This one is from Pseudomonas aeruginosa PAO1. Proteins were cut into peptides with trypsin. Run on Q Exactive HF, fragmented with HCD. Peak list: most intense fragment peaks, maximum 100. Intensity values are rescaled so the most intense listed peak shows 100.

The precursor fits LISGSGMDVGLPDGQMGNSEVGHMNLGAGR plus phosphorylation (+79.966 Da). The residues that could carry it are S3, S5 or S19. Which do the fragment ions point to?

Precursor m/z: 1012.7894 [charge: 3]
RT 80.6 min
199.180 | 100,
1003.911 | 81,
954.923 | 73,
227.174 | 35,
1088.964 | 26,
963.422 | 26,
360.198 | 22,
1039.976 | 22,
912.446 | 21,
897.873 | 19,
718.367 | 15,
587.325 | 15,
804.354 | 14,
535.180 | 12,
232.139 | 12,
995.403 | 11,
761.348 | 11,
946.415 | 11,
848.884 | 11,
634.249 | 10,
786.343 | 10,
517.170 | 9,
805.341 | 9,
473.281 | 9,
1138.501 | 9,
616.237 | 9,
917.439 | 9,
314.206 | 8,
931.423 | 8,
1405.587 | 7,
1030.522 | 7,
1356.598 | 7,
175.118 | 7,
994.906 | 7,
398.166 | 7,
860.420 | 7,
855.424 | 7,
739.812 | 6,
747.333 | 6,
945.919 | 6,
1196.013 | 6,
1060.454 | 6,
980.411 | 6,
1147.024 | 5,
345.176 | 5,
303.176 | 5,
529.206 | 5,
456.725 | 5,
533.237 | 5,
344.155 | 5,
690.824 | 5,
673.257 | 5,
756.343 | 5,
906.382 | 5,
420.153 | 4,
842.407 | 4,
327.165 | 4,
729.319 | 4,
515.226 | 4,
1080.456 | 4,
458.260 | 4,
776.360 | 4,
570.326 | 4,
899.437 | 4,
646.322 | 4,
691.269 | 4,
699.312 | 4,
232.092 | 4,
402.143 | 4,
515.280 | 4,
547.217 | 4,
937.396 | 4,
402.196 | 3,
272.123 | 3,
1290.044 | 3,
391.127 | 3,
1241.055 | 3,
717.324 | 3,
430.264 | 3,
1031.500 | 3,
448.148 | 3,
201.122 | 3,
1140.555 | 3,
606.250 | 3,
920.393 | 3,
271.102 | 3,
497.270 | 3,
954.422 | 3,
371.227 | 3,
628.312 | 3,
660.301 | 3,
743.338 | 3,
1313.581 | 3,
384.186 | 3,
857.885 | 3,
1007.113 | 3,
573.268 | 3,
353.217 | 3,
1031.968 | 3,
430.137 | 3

Result: site S19, LISGSGMDVGLPDGQMGNS[Phospho]EVGHMNLGAGR. ion(s): y(17)(2+) at 897.873, y(19)(2+) at 1003.911 and y(21)(2+) at 1088.964 | fits: S19 | does not fit: S5. The evidence from y(17)(2+) at 897.873, y(19)(2+) at 1003.911 and y(21)(2+) at 1088.964 fits S19 and not S3.

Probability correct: 0.99
Ion assignments:
175.118  y(1) +R
232.139  y(2) +G
303.176  y(3) +A
360.198  y(4) +G
473.281  y(5) +L
587.325  y(6) +N
718.367  y(7) +M
855.424  y(8) +H
912.446  y(9) +G
456.725  y(9)(2+)
1140.555  y(11) +EV
739.812  y(14)(2+) +GNS[Phospho]
897.873  y(17)(2+) +GQM
1003.911  y(19)(2+) +PD
1060.454  y(20)(2+) +L
1088.964  y(21)(2+) +G
1138.501  y(22)(2+) +V
1196.013  y(23)(2+) +D
1290.044  y(25)(2+) +GM
1405.587  y(28)(2+) +SGS
937.396  y(28)(3+)
227.174  b(2) +LI
314.206  b(3) +S
371.227  b(4) +G
458.260  b(5) +S
515.280  b(6) +G
646.322  b(7) +M
761.348  b(8) +D
860.420  b(9) +V
917.439  b(10) +G
1030.522  b(11) +L
690.824  y(14)-H3PO4(2+)
756.343  y(15)-H3PO4(2+)
848.884  y(17)-H3PO4(2+)
954.923  y(19)-H3PO4(2+)
994.906  y(19)-H2O(2+)
995.403  y(19)-NH3(2+)
1039.976  y(21)-H3PO4(2+)
1080.456  y(21)-NH3(2+)
1147.024  y(23)-H3PO4(2+)
1241.055  y(25)-H3PO4(2+)
1356.598  y(28)-H3PO4(2+)
353.217  b(4)-H2O
497.270  b(6)-H2O
628.312  b(7)-H2O
743.338  b(8)-H2O
842.407  b(9)-H2O
199.180  a(2)
430.264  a(5)
1007.113  precursor-NH3(3+)
201.122  internal IS
232.092  internal SGS
272.123  internal DVG
345.176  internal ISGS
391.127  internal SGMD
398.166  internal PDGQ
529.206  internal PDGQM